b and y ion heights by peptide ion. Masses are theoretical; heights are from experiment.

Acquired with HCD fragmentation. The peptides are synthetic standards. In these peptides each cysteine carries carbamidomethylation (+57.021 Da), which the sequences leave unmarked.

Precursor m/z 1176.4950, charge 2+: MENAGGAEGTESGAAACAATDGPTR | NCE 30
175.119 0.050 = y_1
261.090 0.140 = b_2
373.219 0.020 = y_3
375.133 0.190 = b_3
430.241 1.000 = y_4
446.170 0.050 = b_4
503.192 0.030 = b_5
545.268 0.140 = y_5
631.250 0.050 = b_7
646.315 0.250 = y_6
717.353 0.210 = y_7
760.293 0.090 = b_8
788.390 0.150 = y_8
948.420 0.330 = y_9
1019.457 0.320 = y_10
1090.495 0.370 = y_11
1161.532 0.110 = y_12
1218.553 0.240 = y_13
1305.585 0.330 = y_14
1434.628 0.160 = y_15
1592.697 0.240 = y_17
1721.740 0.050 = y_18

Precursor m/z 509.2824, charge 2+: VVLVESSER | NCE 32
175.119 0.080 = y_1
199.144 0.660 = b_2
312.228 0.200 = b_3
353.672 0.010 = y_6++
391.194 0.030 = y_3
410.214 0.010 = y_7++
411.297 0.010 = b_4
478.226 0.230 = y_4
607.268 0.640 = y_5
706.337 0.550 = y_6
819.421 1.000 = y_7
918.489 0.070 = y_8

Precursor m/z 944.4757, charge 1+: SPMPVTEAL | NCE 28
185.092 0.080 = b_2
203.139 0.030 = y_2
316.133 0.080 = b_3
413.185 0.140 = b_4
433.229 0.110 = y_4
512.254 0.410 = b_5
613.301 0.140 = b_6
629.350 1.000 = y_6
742.344 0.310 = b_7
760.391 0.140 = y_7
813.381 0.290 = b_8
857.444 0.030 = y_8